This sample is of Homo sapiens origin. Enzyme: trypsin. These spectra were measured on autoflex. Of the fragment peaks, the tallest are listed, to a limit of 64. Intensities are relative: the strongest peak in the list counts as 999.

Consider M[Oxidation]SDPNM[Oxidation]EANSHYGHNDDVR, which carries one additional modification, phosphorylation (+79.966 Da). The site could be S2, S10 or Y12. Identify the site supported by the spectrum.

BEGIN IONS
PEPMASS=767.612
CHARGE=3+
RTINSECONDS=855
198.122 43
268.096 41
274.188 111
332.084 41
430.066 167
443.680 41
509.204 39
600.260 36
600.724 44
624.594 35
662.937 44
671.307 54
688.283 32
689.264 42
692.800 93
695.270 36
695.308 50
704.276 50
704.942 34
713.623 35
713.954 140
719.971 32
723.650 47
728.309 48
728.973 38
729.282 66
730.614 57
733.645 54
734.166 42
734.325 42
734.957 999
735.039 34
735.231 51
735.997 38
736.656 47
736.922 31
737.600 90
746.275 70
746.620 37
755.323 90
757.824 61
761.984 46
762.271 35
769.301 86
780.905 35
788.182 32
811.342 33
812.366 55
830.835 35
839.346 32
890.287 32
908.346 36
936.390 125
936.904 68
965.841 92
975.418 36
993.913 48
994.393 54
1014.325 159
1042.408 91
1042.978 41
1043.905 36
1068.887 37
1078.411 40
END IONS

Looking at b_3 at 430.066, y_12++ at 692.800 and y_16++ at 936.390, the match is with S2, not with S10. b_3 at 430.066, y_12++ at 692.800 and y_16++ at 936.390 can be matched with the modification on S2, but not with it on Y12. Site: S2. Peptide: M[Oxidation]S[Phospho]DPNM[Oxidation]EANSHYGHNDDVR.

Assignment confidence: 0.99
Fragment annotation: 274.19 is y_2, 812.37 is y_7, 975.42 is y_8, 600.26 is y_10++, 692.80 is y_12++, 830.84 is y_14++, 936.39 is y_16++, 624.59 is y_16+++, 993.91 is y_17++, 662.94 is y_17+++, 430.07 is b_3, 1014.33 is b_17++, 1068.89 is y_18-NH3++, 890.29 is b_8-H3PO4, 734.96 is precursor-H3PO4+++, 746.28 is precursor-CH4SO+++